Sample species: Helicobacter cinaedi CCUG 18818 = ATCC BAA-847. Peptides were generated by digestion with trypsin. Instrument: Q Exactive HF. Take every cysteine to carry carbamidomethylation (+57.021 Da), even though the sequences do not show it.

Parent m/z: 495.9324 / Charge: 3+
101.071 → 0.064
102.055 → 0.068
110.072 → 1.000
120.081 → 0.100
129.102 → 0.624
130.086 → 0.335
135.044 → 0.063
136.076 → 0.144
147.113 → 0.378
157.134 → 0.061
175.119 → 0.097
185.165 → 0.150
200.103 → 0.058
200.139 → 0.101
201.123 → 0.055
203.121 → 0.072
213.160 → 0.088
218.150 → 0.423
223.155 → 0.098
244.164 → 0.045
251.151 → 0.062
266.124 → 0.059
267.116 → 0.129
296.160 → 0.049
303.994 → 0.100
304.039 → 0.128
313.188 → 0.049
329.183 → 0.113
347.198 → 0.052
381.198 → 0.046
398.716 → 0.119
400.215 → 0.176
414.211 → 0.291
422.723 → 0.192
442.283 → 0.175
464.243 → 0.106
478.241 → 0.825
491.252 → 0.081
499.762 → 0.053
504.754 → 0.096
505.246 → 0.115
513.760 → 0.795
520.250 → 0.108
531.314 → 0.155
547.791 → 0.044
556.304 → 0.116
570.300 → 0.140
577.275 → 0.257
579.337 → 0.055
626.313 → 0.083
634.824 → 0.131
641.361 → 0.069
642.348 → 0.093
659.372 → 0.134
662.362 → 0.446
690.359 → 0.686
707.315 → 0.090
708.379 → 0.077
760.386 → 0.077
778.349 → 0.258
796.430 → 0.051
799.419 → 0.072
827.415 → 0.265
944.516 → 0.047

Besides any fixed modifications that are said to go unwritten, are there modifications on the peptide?
None to report.

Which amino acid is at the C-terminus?
Lysine, K.

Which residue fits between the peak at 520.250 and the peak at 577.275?
The gap equals 57.025 and corresponds to glycine (G), which has a residue mass of 57.021.

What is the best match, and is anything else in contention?
#1 RFSEGLHQAIEAK [99%]

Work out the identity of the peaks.
101.071  immonium Q
102.055  immonium E
110.072  immonium H
120.081  immonium F
129.102  y1-H2O
130.086  y1-NH3
147.113  y1
200.103  int. QA
200.139  y2-H2O
201.123  y2-NH3
218.150  y2
223.155  int. LH-CO
251.151  int. LH
266.124  int. HQ
313.188  int. QAI
329.183  y3-H2O
398.716  y7^2
414.211  b7^2
478.241  b8^2
504.754  b9-H2O^2
505.246  b9-NH3^2
513.760  b9^2
520.250  b4
531.314  y5
570.300  b10^2
577.275  b5
626.313  b11-NH3^2
634.824  b11^2
641.361  y6-H2O
642.348  y6-NH3
659.372  y6
662.362  a6
690.359  b6
796.430  y7
799.419  a7
827.415  b7

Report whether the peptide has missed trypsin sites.
The sequence shows 1: after R1.

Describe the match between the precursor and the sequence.
Taking 495.9318 as the calculated m/z, the error equals +1.2 ppm.